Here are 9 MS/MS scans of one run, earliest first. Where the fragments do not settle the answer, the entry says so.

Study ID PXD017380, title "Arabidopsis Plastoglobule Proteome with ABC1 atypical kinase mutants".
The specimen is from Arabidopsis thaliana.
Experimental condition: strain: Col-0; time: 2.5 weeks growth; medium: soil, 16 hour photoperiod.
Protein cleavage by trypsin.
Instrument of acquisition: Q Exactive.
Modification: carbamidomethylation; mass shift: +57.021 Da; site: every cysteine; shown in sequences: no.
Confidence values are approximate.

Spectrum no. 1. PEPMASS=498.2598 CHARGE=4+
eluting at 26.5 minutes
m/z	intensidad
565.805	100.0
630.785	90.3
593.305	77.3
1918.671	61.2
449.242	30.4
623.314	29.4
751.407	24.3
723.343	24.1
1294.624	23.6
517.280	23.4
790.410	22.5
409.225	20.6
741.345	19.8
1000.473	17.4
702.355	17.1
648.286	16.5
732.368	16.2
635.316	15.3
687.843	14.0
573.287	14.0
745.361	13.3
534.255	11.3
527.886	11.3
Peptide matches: no peptide assigned
Neutral mass: 1989.010 Da

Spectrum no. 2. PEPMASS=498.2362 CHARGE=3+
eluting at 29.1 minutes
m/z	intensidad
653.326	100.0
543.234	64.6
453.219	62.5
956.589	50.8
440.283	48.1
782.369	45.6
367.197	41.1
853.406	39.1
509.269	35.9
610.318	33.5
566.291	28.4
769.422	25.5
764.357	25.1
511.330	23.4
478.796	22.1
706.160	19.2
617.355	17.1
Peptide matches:
1. VQEEGPAESLDYR - good
Mods: none; Theoretical neutral mass: 1491.6842 Da; Neutral mass: 1491.687 Da; Order not shown by the fragments: V1-P6, L10-R13
Fragment assignments: y4 566.291, y5 653.326, y6-H2O 764.357, y6 782.369, y7 853.406

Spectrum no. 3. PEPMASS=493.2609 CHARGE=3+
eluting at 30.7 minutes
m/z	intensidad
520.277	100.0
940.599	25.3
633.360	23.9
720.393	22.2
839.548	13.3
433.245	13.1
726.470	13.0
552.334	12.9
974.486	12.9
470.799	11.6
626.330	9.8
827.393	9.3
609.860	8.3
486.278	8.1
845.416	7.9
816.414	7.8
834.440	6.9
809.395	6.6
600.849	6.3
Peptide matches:
1. FAGPLGTNSISTNAK - good
Mods: none; Theoretical neutral mass: 1476.7573 Da; Neutral mass: 1476.761 Da; Order not shown by the fragments: F1-L5, G6-T7, T12-K15
Fragment assignments: y4 433.245, b5 486.278, y5 520.277, b7-H2O 626.330, y6 633.360, y7 720.393, y8 834.440, b9 845.416, y10-H2O 974.486

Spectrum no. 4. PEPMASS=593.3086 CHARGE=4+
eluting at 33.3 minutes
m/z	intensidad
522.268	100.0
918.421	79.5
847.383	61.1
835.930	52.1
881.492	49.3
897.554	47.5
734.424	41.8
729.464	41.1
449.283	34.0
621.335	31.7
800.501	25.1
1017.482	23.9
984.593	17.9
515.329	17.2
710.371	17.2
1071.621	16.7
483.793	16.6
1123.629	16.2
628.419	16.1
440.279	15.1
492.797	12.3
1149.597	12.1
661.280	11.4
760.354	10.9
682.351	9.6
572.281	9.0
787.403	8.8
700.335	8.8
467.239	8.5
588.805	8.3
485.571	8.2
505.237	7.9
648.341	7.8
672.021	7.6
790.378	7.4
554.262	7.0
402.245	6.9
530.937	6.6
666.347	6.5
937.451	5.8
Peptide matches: none found
Neutral mass: 2369.205 Da

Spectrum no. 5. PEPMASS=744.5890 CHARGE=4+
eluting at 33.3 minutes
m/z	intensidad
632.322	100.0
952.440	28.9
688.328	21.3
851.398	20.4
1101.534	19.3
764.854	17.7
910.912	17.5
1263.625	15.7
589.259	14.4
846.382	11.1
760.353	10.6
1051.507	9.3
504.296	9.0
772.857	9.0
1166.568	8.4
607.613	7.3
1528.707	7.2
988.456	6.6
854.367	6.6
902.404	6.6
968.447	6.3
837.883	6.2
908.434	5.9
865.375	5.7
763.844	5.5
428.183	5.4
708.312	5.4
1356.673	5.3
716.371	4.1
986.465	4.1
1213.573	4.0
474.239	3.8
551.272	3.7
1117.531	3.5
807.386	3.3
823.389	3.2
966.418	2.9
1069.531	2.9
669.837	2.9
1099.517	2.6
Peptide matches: unidentified
Neutral mass: 2974.327 Da

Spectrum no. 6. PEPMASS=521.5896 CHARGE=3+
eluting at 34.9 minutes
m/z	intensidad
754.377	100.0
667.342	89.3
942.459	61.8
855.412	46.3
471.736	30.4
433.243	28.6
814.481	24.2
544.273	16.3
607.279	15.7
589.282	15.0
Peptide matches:
1. FAGPFSTTSFSTNAK - good
Mods: none; Theoretical neutral mass: 1561.7413 Da; Neutral mass: 1561.747 Da; Order not shown by the fragments: F1-S6, F10-S11, T12-K15
Fragment assignments: y4 433.243, b6-H2O 589.282, b6 607.279, y6 667.342, y7 754.377, y8 855.412

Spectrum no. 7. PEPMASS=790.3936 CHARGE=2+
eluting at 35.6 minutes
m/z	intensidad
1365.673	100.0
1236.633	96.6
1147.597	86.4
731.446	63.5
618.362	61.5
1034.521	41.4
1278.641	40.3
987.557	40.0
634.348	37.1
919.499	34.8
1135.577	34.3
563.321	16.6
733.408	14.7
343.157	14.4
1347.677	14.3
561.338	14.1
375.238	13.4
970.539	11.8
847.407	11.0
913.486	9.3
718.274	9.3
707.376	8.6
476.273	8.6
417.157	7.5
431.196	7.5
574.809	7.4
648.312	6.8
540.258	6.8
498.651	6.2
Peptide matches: no confident match
Neutral mass: 1578.773 Da

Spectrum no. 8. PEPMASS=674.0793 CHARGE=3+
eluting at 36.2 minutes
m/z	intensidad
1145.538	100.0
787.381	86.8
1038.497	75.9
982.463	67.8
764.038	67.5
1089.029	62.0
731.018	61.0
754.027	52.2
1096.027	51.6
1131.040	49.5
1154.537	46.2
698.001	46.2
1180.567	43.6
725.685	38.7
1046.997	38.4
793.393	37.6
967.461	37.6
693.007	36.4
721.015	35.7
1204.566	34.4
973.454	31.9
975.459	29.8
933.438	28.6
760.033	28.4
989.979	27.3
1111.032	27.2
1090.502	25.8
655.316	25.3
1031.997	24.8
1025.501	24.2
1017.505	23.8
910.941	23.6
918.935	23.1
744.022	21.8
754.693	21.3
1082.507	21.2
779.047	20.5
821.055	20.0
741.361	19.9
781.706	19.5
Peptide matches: no reliable match
Neutral mass: 2019.216 Da

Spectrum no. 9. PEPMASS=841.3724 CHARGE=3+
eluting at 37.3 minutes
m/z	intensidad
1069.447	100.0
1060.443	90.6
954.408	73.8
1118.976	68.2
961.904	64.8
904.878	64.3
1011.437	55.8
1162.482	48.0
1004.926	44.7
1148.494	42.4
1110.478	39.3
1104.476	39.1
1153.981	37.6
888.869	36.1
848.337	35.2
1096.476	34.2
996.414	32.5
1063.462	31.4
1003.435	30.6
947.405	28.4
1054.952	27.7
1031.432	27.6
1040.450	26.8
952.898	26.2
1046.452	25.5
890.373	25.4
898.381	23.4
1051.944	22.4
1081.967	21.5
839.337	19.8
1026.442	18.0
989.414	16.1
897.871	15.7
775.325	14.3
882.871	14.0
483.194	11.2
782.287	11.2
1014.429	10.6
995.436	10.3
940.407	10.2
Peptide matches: no confident match
Neutral mass: 2521.095 Da